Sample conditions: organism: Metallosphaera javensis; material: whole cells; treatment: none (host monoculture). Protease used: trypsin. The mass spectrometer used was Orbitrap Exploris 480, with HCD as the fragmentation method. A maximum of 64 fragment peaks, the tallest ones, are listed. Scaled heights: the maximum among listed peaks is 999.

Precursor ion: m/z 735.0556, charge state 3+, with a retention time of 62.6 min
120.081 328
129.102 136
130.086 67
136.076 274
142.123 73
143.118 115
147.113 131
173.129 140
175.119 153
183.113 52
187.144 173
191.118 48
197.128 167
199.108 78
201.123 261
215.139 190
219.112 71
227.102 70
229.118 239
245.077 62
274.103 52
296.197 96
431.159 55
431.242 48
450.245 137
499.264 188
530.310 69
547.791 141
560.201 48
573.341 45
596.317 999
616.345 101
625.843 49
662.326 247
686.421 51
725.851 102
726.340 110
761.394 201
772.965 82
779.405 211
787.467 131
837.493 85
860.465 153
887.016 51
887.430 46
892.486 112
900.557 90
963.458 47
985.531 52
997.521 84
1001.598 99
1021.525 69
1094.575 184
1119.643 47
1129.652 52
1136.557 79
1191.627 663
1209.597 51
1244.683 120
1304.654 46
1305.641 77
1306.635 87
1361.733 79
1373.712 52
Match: LTVEDNGIGIPPHVVPDAFGR 99%
Modifications: none
Formula: C99H155N27O30
Mass error: +0.8 ppm
Matched intensity: 61%
Backbone bonds with an ion: 10 of 20
Residues the ladder does not order: L1-T2, V3-I8, G9-I10, P16-D17, A18-G20
Identified fragments:
120.081 328 imm(F)
129.102 136 n/a
130.086 67 n/a
136.076 274 n/a
142.123 73 n/a
143.118 115 n/a
147.113 131 n/a
173.129 140 int TV-28
175.119 153 y1
183.113 52 int TV-18
187.144 173 a2
191.118 48 int AF-28
197.128 167 b2-18
199.108 78 n/a
201.123 261 int TV
215.139 190 b2
219.112 71 int AF
227.102 70 n/a
229.118 239 int VE
245.077 62 int ED
274.103 52 n/a
296.197 96 b3-18
431.159 55 n/a
431.242 48 int PPHV
450.245 137 y4
499.264 188 y9^2
530.310 69 int PPHVV
547.791 141 y10^2
560.201 48 n/a
573.341 45 n/a
596.317 999 y11^2
616.345 101 n/a
625.843 49 n/a
662.326 247 y6
686.421 51 n/a
725.851 102 n/a
726.340 110 n/a
761.394 201 y7
772.965 82 n/a
779.405 211 n/a
787.467 131 n/a
837.493 85 n/a
860.465 153 y8
887.016 51 n/a
887.430 46 n/a
892.486 112 n/a
900.557 90 n/a
963.458 47 n/a
985.531 52 n/a
997.521 84 y9
1001.598 99 n/a
1021.525 69 n/a
1094.575 184 y10
1119.643 47 n/a
1129.652 52 n/a
1136.557 79 n/a
1191.627 663 y11
1209.597 51 n/a
1244.683 120 n/a
1304.654 46 n/a
1305.641 77 n/a
1306.635 87 n/a
1361.733 79 y13
1373.712 52 n/a
Further peaks fit a co-eluting peptide: QGFDELYAELQR (2+, m/z 734.86): y5 616.345, y6 779.405, y7 892.486, y8 1021.525, y9 1136.557